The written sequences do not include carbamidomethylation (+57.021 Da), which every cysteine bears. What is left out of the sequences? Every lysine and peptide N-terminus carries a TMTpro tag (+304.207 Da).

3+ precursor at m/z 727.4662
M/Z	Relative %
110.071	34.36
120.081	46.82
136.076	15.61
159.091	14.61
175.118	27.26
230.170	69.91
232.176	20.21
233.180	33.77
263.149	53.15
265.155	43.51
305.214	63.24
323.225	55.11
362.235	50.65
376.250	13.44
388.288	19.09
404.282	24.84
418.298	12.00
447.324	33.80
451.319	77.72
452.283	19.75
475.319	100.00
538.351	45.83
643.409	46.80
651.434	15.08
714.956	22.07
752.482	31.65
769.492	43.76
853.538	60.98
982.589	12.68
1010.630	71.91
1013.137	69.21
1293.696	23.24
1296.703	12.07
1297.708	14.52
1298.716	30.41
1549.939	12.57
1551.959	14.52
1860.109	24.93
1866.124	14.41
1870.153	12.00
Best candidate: GLPAPIE(+14.02)KTISK - 0.80
Neutral mass: 2179.377 Da
Fragment matches: intact tag = 305.214; b_1 = 362.235; a_2 = 447.324; y_1 = 451.319; b_2 = 475.319; y_2 = 538.351; b_4 = 643.409; y_3 = 651.434; b_8 2+ = 714.956; y_4 = 752.482; y_8 2+ = 769.492; b_6 = 853.538

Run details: The sample analysed here came from Homo sapiens. Digestion of the proteins employed trypsin. The mass spectrometer used was Orbitrap Exploris 480, with HCD as the fragmentation method.